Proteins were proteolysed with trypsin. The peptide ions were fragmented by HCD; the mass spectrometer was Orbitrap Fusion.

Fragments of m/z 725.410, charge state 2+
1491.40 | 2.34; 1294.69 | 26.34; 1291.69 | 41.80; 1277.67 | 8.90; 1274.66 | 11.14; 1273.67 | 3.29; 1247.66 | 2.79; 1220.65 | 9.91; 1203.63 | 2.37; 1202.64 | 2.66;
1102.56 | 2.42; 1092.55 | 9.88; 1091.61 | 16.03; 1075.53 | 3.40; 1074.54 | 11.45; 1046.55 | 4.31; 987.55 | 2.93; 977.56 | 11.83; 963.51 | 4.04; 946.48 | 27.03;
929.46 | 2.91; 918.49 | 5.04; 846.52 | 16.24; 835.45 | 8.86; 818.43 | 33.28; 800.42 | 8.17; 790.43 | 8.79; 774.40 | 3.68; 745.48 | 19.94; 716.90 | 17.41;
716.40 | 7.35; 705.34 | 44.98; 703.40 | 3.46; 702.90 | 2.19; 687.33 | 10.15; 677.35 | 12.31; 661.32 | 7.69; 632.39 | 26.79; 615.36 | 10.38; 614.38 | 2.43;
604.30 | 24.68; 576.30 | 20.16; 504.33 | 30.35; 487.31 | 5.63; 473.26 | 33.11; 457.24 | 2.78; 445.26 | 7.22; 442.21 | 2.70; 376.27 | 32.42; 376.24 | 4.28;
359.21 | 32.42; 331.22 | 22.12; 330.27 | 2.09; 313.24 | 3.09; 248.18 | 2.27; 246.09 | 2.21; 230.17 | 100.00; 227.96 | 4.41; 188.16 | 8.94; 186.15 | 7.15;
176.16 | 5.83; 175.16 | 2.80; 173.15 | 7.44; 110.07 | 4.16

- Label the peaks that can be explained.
  376.27 y1; 504.33 y2; 632.39 y3; 745.48 y4; 846.52 y5; 977.56 y6; 1091.61 y7; 359.21 b1; 473.26 b2; 604.30 b3; 705.34 b4; 818.43 b5; 946.48 b6; 1074.54 b7; 487.31 y2-NH3; 614.38 y3-H2O; 615.36 y3-NH3; 687.33 b4-H2O; 800.42 b5-H2O; 929.46 b6-NH3; 331.22 a1; 445.26 a2; 576.30 a3; 677.35 a4; 790.43 a5; 918.49 a6; 1046.55 a7; 716.40 precursor-H2O²⁺; 716.90 precursor-NH3²⁺; 246.09 int. NM; 230.17 intact tag

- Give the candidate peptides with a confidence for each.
  [TMT6plex]-ENMTLQQK[TMT6plex], probability 99%